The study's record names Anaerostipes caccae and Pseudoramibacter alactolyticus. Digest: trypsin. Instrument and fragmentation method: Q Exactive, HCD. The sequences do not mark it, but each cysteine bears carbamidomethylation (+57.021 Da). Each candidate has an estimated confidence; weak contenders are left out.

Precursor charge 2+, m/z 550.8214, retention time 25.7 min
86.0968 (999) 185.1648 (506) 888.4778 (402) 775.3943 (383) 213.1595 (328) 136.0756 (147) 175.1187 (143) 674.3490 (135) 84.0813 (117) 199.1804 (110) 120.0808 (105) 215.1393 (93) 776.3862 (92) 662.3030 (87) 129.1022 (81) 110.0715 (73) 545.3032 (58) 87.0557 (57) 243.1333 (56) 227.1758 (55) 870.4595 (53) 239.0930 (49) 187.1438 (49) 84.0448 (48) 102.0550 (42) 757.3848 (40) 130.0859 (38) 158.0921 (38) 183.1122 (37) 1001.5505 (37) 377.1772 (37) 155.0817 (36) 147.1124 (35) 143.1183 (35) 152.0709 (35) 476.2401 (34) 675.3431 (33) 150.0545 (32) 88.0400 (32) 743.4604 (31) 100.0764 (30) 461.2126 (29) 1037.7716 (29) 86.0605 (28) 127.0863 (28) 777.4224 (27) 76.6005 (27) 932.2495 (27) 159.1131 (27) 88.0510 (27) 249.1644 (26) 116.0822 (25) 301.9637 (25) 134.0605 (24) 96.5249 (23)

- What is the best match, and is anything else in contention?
  VLLTEEQLR (99%)

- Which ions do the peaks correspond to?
  175.1187 [y1], 545.3032 [y4], 674.3490 [y5], 775.3943 [y6], 888.4778 [y7], 213.1595 [b2], 158.0921 [y1-NH3], 757.3848 [y6-H2O], 870.4595 [y7-H2O], 185.1648 [a2], 187.1438 [internal LT-CO], 199.1804 [internal LL-CO], 215.1393 [internal LT], 227.1758 [internal LL], 84.0448 [immonium E-H2O], 86.0968 [immonium L/I], 102.0550 [immonium E]

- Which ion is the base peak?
  The ion immonium L/I accounts for m/z 86.0968: the immonium ion of leucine or isoleucine.